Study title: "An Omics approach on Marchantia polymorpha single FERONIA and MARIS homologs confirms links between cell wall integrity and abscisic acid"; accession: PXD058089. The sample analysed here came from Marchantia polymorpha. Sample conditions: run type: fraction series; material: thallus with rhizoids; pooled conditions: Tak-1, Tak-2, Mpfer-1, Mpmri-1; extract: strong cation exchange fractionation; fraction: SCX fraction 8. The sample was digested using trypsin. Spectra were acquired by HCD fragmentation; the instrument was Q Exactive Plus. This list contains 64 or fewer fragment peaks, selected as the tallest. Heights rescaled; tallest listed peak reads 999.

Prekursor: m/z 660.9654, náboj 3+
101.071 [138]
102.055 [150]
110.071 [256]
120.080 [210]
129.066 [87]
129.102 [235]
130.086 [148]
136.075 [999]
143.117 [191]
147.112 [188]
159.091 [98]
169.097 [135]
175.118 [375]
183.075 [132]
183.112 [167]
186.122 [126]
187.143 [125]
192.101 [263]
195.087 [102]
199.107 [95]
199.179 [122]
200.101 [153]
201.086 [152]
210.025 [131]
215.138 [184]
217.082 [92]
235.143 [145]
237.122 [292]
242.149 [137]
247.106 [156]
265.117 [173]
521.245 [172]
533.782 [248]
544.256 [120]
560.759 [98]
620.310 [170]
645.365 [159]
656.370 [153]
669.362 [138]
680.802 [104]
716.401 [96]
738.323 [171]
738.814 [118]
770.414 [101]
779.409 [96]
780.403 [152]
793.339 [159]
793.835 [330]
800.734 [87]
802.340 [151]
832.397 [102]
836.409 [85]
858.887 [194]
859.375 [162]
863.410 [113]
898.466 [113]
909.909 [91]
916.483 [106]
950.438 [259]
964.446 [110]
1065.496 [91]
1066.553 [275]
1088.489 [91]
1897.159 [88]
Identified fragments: 175.118 -> y1, 521.245 -> y4, 620.310 -> y5, 863.410 -> y7, 950.438 -> y8, 544.256 -> y9(2+), 680.802 -> y12(2+), 738.323 -> y13(2+), 802.340 -> y14(2+), 858.887 -> y15(2+), 265.117 -> b2, 793.339 -> y14-18(2+), 793.835 -> y14-17(2+), 247.106 -> b2-18, 237.122 -> a2, 187.143 -> int TI-28, 215.138 -> int TI, 242.149 -> int IQ, 101.071 -> Q immonium, 110.071 -> H immonium, 136.075 -> Y immonium, 159.091 -> W immonium
Rank 1: YTIQDSDAHSGWVSC(+57.02)VR
Chance of being right: 99%
Mods: carbamidomethylation on C15
Formula: C84H125N25O29S
Theoretical neutral mass: 1979.8796 Da
Error: -2.6 ppm
Explained intensity: 46%
Bonds covered: 10 of 16
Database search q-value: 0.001
Protein: Uncharacterized protein (AXG93_3096s1080, A0A176W725)
Organism: Marchantia polymorpha
Order not fixed by the main ion series: Y1-T2, S6-A8, G11-W12, S14-V16